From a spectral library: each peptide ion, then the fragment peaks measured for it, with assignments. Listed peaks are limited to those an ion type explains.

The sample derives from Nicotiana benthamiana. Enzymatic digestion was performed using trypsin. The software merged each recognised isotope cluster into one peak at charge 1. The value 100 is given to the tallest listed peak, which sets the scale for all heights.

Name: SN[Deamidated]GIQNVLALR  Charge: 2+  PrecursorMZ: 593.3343
101.0713 5 Imm-Q
143.1178 6 internal-GI-CO
171.1129 3 internal-GI
175.1189 23 y1
203.0662 6 b2
242.0772 4 b3-H2O
242.1499 4 internal-IQ
260.0876 22 b3
286.1396 3 internal-N[Deamidated]GI
288.2028 12 y2
342.1772 2 internal-QNV
345.1766 40 a4
355.1609 8 b4-H2O
359.2397 28 y3
373.1713 8 b4
472.3241 51 y4
483.2198 4 b5-H2O
501.2305 3 b5
571.3924 24 y5
598.2471 4 b6-NH3
685.4355 64 y6
796.4670 20 y7-NH3
813.4941 100 y7
926.5773 10 y8
983.5986 12 y9
1185.6604 2 prec
Estimated confidence: almost certain

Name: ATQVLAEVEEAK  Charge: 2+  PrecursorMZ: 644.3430
101.0715 75 Imm-Q
102.0555 14 Imm-E
129.1025 48 y1-H2O
130.0865 17 y1-NH3
145.0973 15 a2
147.1129 27 y1
155.0816 27 b2-H2O
173.0923 19 b2
200.1395 22 y2-H2O
201.1234 14 y2-NH3
218.1501 12 y2
283.1401 50 b3-H2O
301.1508 45 b3
329.1820 13 y3-H2O
400.2191 25 b4
476.2348 13 y4
575.3041 19 y5
704.3466 25 y6
775.3835 71 y7
888.4684 100 y8
987.5378 58 y9
1097.5831 21 y10-H2O
Estimated confidence: almost certain

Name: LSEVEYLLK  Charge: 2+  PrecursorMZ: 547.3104
102.0555 26 Imm-E
129.1025 33 y1-H2O
130.0865 19 y1-NH3
136.0758 26 Imm-Y
147.1129 33 y1
173.1286 76 a2
183.1130 27 b2-H2O
189.0871 6 internal-SE-CO
199.0716 7 internal-SE-H2O
199.1807 33 internal-LL-CO
201.1235 51 b2
217.0821 12 internal-SE
227.1754 14 internal-LL
229.1184 13 internal-EV
260.1970 25 y2
312.1553 17 b3-H2O
330.1661 7 b3
373.2812 16 y3
392.1817 8 internal-VEY
406.1979 8 internal-EYL
521.2252 7 internal-EVEY
536.3445 27 y4
647.3740 6 y5-H2O
665.3875 34 y5
703.3303 6 b6-H2O
721.3416 11 b6
764.4558 46 y6
875.4885 8 y7-H2O
893.4987 66 y7
962.5207 8 y8-H2O
980.5307 100 y8
Estimated confidence: almost certain

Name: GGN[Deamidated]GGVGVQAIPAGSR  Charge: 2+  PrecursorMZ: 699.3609
101.0714 3 Imm-Q
127.0504 3 internal-GS-H2O
129.1024 5 internal-GV-CO
145.0609 3 internal-GS
157.0972 2 internal-GV
157.1337 13 internal-AI-CO
175.1191 6 y1
185.1286 8 internal-AI
230.0772 4 b3
287.0985 3 b4
319.1726 2 y3
326.1095 4 b5-H2O
329.1462 3 internal-N[Deamidated]GGV
344.1201 5 b5
356.1927 3 internal-GVQA
390.2102 2 y4
415.1936 17 a6
425.1779 14 b6-H2O
443.1888 4 b6
470.2361 4 y5-NH3
482.1996 4 b7-H2O
487.2627 100 y5
500.2099 2 b7
571.2837 5 a8
581.2681 9 b8-H2O
599.2795 3 b8
600.3468 14 y6
671.3841 24 y7
780.3649 3 b10-H2O
782.4147 4 y8-NH3
798.3732 2 b10
799.4428 46 y8
893.4490 4 b11-H2O
898.5109 11 y9
911.4587 4 b11
938.5059 2 y10-NH3
955.5325 72 y10
1054.6005 5 y11
1111.6230 4 y12
Estimated confidence: almost certain